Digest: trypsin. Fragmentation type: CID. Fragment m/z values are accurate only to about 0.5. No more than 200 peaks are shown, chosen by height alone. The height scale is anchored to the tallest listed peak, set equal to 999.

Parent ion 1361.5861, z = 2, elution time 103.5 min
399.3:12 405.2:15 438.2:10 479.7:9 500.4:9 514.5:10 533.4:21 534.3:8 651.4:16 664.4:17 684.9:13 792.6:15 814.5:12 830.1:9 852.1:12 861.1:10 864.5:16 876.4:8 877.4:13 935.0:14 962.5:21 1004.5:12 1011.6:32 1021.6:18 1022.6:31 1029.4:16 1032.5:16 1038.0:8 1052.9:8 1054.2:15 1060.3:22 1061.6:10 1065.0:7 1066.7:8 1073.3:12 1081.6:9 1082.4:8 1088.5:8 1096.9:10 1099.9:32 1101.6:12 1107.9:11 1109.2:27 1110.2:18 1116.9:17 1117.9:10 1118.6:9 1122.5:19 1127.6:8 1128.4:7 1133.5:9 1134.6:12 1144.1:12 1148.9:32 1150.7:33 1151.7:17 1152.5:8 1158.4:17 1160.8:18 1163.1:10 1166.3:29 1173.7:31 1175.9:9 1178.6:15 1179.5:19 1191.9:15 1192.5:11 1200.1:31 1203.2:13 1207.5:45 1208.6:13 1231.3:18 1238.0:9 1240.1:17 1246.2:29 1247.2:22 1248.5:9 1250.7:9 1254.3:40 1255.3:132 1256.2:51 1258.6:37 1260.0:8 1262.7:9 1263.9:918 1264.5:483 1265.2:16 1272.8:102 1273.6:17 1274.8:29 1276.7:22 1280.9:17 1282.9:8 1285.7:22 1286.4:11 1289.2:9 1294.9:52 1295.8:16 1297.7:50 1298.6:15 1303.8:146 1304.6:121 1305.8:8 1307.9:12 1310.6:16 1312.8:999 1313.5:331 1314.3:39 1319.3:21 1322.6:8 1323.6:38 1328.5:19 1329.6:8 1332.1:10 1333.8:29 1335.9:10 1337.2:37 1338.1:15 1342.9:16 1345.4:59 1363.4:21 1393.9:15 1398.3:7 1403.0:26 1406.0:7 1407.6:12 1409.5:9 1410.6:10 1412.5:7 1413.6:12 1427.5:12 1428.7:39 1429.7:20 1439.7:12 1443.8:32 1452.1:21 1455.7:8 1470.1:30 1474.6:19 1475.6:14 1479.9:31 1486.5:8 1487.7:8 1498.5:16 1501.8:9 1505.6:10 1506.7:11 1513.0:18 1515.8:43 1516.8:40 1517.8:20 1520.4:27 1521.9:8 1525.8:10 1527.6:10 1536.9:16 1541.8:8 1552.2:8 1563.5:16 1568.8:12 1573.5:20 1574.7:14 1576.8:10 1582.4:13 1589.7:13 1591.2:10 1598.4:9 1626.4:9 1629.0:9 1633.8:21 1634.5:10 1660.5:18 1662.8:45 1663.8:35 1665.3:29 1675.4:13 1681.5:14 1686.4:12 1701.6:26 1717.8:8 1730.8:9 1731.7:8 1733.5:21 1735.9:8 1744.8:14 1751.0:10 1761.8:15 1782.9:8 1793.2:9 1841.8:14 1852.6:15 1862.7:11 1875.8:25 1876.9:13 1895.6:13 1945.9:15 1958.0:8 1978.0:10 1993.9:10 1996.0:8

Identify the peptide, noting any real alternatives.
RIEGGS[Phospho]S[Phospho]NVFSMFEQTQIQEFK (secure, 99%)

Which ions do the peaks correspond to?
533.4 [y4-H2O] | 962.5 [b9-H3PO4] | 1150.7 [y9] | 1151.7 [y9 iso1] | 1166.3 [b20-H3PO4²⁺] | 1207.5 [b10] | 1208.6 [b10 iso1] | 1276.7 [b11-H2O] | 1297.7 [y10] | 1298.6 [y10 iso1] | 1312.8 [prec-H3PO4²⁺] | 1428.7 [y11] | 1429.7 [y11 iso1] | 1515.8 [y12] | 1516.8 [y12 iso1] | 1662.8 [y13] | 1663.8 [y13 iso1] | 1701.6 [b14]

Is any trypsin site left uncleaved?
Cleavage was missed after R1, for a total of 1.

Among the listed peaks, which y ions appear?
y9, y10, y11, y12 and y13.

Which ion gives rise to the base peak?
The ion prec-H3PO4²⁺ accounts for m/z 1312.8: the whole peptide after loss of phosphoric acid.

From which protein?
Myosin regulatory light chain 2, ventricular/cardiac muscle isoform (Myl2, P51667), residues 9 to 30 (not unique: other genes encoding it, 1).